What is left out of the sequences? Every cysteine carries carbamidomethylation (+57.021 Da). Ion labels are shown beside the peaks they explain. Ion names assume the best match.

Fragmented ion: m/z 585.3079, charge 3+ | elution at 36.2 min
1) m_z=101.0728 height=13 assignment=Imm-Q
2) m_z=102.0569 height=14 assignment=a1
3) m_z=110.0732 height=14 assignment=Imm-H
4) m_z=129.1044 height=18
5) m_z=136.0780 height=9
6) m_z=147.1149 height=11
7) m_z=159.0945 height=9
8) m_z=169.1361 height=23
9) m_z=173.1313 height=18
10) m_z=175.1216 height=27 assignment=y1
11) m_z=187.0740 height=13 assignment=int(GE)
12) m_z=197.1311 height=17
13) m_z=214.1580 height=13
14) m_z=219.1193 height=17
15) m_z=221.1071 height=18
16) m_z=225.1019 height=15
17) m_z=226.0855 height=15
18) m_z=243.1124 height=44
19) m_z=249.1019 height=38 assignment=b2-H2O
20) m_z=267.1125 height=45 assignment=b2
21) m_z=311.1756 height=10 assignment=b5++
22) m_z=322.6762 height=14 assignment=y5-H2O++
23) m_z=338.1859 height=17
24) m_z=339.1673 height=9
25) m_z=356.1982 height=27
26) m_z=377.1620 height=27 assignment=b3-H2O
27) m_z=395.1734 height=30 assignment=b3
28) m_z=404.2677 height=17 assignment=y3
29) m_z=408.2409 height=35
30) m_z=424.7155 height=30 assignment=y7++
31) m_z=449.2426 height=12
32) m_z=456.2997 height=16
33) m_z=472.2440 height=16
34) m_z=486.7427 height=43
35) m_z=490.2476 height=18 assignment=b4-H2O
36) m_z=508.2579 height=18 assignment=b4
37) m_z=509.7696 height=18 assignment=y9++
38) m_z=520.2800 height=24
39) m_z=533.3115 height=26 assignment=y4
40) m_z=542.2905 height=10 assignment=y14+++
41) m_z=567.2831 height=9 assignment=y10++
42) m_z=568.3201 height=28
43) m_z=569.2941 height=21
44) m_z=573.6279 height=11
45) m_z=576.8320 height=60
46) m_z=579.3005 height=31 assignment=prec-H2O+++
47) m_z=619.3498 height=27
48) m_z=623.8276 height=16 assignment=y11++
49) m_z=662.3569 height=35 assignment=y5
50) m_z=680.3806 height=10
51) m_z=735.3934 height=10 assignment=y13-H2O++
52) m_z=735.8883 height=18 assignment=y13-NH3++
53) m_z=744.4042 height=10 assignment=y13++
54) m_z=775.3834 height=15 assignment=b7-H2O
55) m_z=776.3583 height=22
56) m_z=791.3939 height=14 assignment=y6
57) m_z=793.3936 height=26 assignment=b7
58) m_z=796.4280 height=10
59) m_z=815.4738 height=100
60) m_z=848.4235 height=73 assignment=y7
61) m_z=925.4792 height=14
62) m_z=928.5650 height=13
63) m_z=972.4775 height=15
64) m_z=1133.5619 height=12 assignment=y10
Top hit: EHQIIDGLGEEETKR - 0.90
Formula: C73H120N22O28 | Explained intensity: 46% | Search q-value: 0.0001 | Source protein: Polyribonucleotide nucleotidyltransferase (pnp, A0A1D2KHP7) | Position in protein: 365-379 | Observed mass: 1752.902 Da | Order not fixed by the main ion series: T13-K14
Further peaks fit a co-eluting peptide: QNLPVVAGSASK/2 at m/z 585.84, with y1 (147.11), b2 (243.11), b3 (356.20), y5 (449.24), y6 (520.28), y7 (619.35), y9 (815.47), y10 (928.57)

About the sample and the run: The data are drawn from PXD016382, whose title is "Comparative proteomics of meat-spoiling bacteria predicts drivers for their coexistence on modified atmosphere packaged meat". Recorded for this sample: material: bacterial cells; medium: meat simulation medium; time: exponential growth phase. The digest was prepared with trypsin. Setup: Q Exactive HF-X, HCD.